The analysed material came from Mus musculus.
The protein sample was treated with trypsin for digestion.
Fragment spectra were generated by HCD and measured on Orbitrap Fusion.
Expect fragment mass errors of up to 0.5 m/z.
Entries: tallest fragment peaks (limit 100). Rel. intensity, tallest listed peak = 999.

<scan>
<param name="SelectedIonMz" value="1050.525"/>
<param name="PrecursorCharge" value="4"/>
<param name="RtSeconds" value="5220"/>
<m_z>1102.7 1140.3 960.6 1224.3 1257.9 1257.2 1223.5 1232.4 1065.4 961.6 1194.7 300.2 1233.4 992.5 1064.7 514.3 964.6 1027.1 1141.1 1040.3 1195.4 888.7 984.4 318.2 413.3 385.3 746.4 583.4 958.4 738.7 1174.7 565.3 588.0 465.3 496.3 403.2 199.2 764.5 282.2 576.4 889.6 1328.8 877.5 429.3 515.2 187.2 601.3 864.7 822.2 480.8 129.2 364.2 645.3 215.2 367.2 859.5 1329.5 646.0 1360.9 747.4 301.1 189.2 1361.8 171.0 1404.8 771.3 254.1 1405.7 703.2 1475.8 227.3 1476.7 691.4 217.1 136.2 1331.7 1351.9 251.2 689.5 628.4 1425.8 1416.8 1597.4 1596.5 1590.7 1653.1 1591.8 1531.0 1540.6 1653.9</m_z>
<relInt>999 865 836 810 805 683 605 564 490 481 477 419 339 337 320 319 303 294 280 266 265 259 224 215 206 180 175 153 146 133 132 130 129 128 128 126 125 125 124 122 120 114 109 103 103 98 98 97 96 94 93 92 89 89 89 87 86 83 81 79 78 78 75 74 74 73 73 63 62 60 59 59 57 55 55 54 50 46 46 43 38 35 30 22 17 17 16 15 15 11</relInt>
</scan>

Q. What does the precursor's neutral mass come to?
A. Neutral mass = 4 × (m/z − 1.00728) = 4198.071 Da.

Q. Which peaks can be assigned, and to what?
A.
| m/z | ion |
|---|---|
| 129.2 | y1-H2O |
| 136.2 | Imm-Y |
| 189.2 | a2 |
| 199.2 | b2-H2O |
| 215.2 | y4^2+ |
| 217.1 | b2 |
| 300.2 | b3-H2O |
| 318.2 | b3 |
| 403.2 | a4 |
| 413.3 | b4-H2O |
| 429.3 | y4 |
| 480.8 | y9^2+ |
| 514.3 | b5-H2O |
| 515.2 | b5-H2O iso1 |
| 576.4 | y5 |
| 588.0 | y11^2+ |
| 601.3 | b6-H2O |
| 645.3 | y12^2+ |
| 689.5 | y6 |
| 703.2 | y13^2+ |
| 738.7 | y14^2+ |
| 764.5 | b7-H2O |
| 864.7 | y25^3+ |
| 877.5 | b8-H2O |
| 888.7 | y17^2+ |
| 960.6 | y9 |
| 961.6 | y9 iso1 |
| 984.4 | y28^3+ |
| 1027.1 | y29^3+ |
| 1040.3 | y20^2+ |
| 1064.7 | y30^3+ |
| 1140.3 | y22^2+ |
| 1174.7 | y11 |
| 1194.7 | y33^3+ |
| 1223.5 | y34^3+ |
| 1232.4 | y24^2+ |
| 1257.2 | y35^3+ |
| 1360.9 | y26^2+ |
| 1404.8 | y13 |
| 1405.7 | y13 iso1 |
| 1596.5 | y30^2+ |

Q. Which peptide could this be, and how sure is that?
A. ESTLTSYIILQTEEKPSSLSTDGQDADDTLPSSIFGPKK
Confidence: 0.99

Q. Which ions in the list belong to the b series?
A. b2 and b3.